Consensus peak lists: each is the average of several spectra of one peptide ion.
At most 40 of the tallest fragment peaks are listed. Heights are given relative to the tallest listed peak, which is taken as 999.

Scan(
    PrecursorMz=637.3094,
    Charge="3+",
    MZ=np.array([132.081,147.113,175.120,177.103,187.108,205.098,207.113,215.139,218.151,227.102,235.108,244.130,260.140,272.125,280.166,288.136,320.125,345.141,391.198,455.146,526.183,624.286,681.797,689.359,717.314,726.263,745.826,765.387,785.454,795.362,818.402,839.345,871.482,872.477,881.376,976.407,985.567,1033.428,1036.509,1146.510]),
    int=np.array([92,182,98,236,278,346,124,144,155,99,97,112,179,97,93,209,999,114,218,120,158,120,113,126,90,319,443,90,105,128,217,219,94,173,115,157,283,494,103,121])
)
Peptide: SFISQAEESIEETQGVR - 90%
PTMs: none | Calculated mass: 1908.9065 Da | Backbone bonds with an ion: 4 of 16 | From protein: Uncharacterized protein YjfJ (yjfJ, P0AF78) | Species: Escherichia coli
Assignments: y1 (175.120); a2 (207.113); b2 (235.108); y6 (689.359); y7 (818.402)

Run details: The sample was sourced from Escherichia coli. Peptides were fragmented with HCD.